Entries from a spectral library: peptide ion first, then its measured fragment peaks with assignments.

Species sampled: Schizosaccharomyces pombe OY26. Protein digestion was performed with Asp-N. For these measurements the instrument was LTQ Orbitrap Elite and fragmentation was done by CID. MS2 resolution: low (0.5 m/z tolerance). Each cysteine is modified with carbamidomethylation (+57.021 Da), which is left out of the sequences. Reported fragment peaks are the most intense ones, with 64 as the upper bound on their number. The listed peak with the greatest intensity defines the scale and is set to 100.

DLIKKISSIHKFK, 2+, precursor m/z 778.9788
294.08:11 = y2
320.08:7
332.08:18
342.15:7 = b3
483.03:7
535.36:7 = y9-18^2
553.31:11
559.58:15
565.23:10
568.54:12
598.37:12 = b5
599.48:11
608.61:21 = y10^2
612.94:31
632.55:31 = b11^2
648.41:7
657.48:7
663.57:7
664.39:100
665.24:15
666.37:12
680.45:10
688.04:14
693.41:10 = b6-18
697.10:40
700.51:9
706.04:46 = b12^2
711.39:19 = b6
712.61:15
715.21:22
721.66:26 = y12^2
725.96:16
729.68:8
735.72:7
741.24:10
747.33:10
751.87:8
794.42:12
795.42:13
811.55:8
846.41:34 = y7
847.49:12 = y7 M+1
853.13:8
873.12:28
883.64:7
892.90:10
908.46:7
923.55:10
933.76:7
941.59:11
959.56:50 = y8
960.54:20 = y8 M+1
998.58:12 = b9
1087.58:38 = y9
1088.62:17 = y9 M+1
1095.51:11
1135.63:16 = b10
1215.71:9 = y10
1216.82:8 = y10 M+1
1223.51:12
1224.52:50
1225.59:22
1263.76:12 = b11
1264.74:7 = b11 M+1
Match confidence: very strong, 99%

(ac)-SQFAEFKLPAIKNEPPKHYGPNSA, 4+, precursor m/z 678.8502
240.04:13 = b2-18
405.34:8 = b3
476.20:10 = b4
525.90:12
534.53:42 = y10^2
544.27:6
568.38:9
574.16:30 = y16^3
588.33:7 = b5-17
606.00:7
615.05:7
633.23:8
635.04:9
637.55:7
638.19:20 = b11^2
641.38:6
642.53:35
648.07:15
652.50:11
703.71:7
705.15:6
711.25:11
716.86:9
719.71:11 = y13^2
720.61:8
734.55:6
735.33:8 = b6-17
740.56:28
741.35:8
746.54:13 = y20^3
752.21:10 = b6
755.15:12
757.16:11
758.49:7
760.71:6
764.34:17
765.26:9
769.92:13
770.72:52
772.47:7
775.87:9
776.68:11 = y14^2
789.98:10
792.05:7
807.39:13
808.29:11
812.31:9 = y15^2
813.36:30
814.16:15
816.50:7
819.47:100 = y22^3
823.68:10 = b14^2
840.98:6
846.53:43 = b22^3
850.46:8
851.78:13
852.47:13
856.38:18
861.02:78
862.31:10
869.96:7
917.15:10 = y17^2
993.60:12 = b8
994.48:8 = b8 M+1
Match confidence: very strong, 99%

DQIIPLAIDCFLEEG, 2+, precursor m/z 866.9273
334.27:3 = y3
357.20:21 = b3
423.29:3
442.54:3
447.41:2
470.33:35 = b4
471.32:5 = b4 M+1
508.48:3
510.25:8
512.30:2
522.34:2
526.92:2
536.37:4
541.36:2
548.35:2
567.46:2
594.24:3 = y5
621.93:2
638.53:3
663.57:2
665.37:8
680.38:11 = b6
690.69:2
733.60:4
734.40:2
749.42:2
751.58:29 = b7
752.44:5 = b7 M+1
753.50:3
754.51:5
772.75:2
776.79:2
794.33:21
795.21:2
829.29:4
830.02:4
836.59:2 = a8
869.46:3 = y7
870.39:3
903.74:5
906.22:4
907.54:7
909.04:5
938.32:2
958.11:3
978.69:4
979.85:4
982.42:16 = y8
983.65:6
994.74:3
1053.42:14 = y9
1054.57:7 = y9 M+1
1188.51:11
1189.66:8
1263.60:100 = y11
1264.59:58 = y11 M+1
1265.47:3
1286.86:5
1376.78:6 = y12
1377.88:6 = y12 M+1
1399.72:6 = b12
1400.52:2 = b12 M+1
1528.84:6 = b13
1529.94:6 = b13 M+1
Match confidence: very strong, 99%

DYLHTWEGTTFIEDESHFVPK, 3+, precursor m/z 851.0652
585.10:7
714.58:11
715.29:13
720.99:15
742.63:10
778.86:12
792.63:8
803.97:15 = y14^2
805.80:8
807.31:13
811.05:11
813.04:13
815.27:9
816.31:20 = b6
818.15:100
819.95:9
823.52:8
880.07:8
902.13:7
908.24:7
909.48:11
912.98:10
914.77:8
917.77:13
928.43:17
931.71:7
933.58:9
936.08:15
937.81:14
941.84:12
942.49:58
945.36:9 = b7
949.98:13
958.49:23 = y8
959.52:12 = y8 M+1
960.53:9
961.68:15 = y16^2
962.73:10
967.23:11
969.55:7
978.58:8
981.55:16
984.00:13
992.89:11
1003.29:8
1007.57:8
1012.17:20 = y17^2
1013.23:14
1031.89:11
1038.23:14
1071.53:26
1080.94:26
1087.46:27 = y9
1088.64:13 = y9 M+1
1095.95:10
1096.83:10
1104.86:13 = b18^2
1105.94:19
1141.04:9
1145.84:26
1154.53:30 = b19^2
1155.46:36
1200.47:9 = y10
1201.63:8 = y10 M+1
Match confidence: very strong, 99%

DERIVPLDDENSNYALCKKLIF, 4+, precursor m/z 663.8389
293.37:9
326.12:8
355.73:18 = b6^2
398.31:6
412.32:7
441.18:8
470.04:7
514.25:8 = b4
542.50:5
566.57:5
578.72:6
592.09:8
605.19:12
610.98:13 = y15^3
613.35:77 = b5
614.36:27 = b5 M+1
617.26:7
626.29:9
630.52:8
635.55:13 = y10^2
636.63:6
675.19:16
678.87:10 = y11^2
679.58:8
680.45:12
681.09:100 = y17^3
683.04:6
684.27:6
705.22:7
713.87:11 = y18^3
715.67:6
718.23:7
719.00:8
720.69:7
724.38:5
725.98:8
727.52:8
728.27:8
729.21:6
731.31:5
736.26:58 = y12^2
738.99:5
743.33:6
745.99:6
747.20:6
752.64:6
763.24:7
764.66:7
788.20:6
791.63:7
798.62:5
800.72:26 = y13^2
805.34:6
823.45:8 = b7
824.77:7
849.51:8
858.21:36 = y14^2
906.41:7
907.16:13
915.85:95 = y15^2
938.43:6 = b8
972.38:11 = y16^2
1020.36:8 = y17^2
1021.20:11
Match confidence: very strong, 99%